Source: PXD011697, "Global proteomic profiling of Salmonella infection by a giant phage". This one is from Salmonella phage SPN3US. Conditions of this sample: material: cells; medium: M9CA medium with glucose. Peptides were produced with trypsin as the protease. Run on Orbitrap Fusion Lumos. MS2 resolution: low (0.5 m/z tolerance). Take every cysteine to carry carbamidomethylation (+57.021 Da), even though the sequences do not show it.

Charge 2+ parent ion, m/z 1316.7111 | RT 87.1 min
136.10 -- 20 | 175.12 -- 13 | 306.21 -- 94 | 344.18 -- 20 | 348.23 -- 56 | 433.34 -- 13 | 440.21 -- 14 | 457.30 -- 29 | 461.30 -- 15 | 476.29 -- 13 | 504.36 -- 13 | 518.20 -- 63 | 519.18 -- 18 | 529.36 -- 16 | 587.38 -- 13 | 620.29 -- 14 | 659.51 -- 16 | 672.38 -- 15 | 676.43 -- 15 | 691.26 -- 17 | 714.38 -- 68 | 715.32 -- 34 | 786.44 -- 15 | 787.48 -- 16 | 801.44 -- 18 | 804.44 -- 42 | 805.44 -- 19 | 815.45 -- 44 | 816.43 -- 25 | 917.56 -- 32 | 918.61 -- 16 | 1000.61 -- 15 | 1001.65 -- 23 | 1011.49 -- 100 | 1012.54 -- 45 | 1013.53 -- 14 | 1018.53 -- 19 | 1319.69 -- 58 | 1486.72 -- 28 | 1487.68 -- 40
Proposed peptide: LAYLSQQLTQPAPPLPVTPVPDMR (99%)
Error: -0.7 ppm
Intensity explained: 73%
Bonds covered: 13 of 23
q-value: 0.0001
Measured neutral mass: 2631.408 Da
Stretches of unproven order: L1-Y3, S5-Q6, P11-L15, P16-V17, P19-V20, P21-D22
Ions assigned: 136.10 immonium Y; 175.12 y(1); 306.21 y(2); 348.23 b(3); 433.34 a(4); 461.30 b(4); 518.20 y(4); 519.18 y(4) isotope; 676.43 b(6); 714.38 y(6); 715.32 y(6) isotope; 786.44 b(7)-H2O; 787.48 b(7)-NH3; 804.44 b(7); 805.44 b(7) isotope; 815.45 y(7); 816.43 y(7) isotope; 917.56 b(8); 918.61 b(8) isotope; 1000.61 b(9)-H2O; 1001.65 b(9)-NH3; 1011.49 y(9); 1012.54 y(9) isotope; 1018.53 b(9); 1486.72 y(14)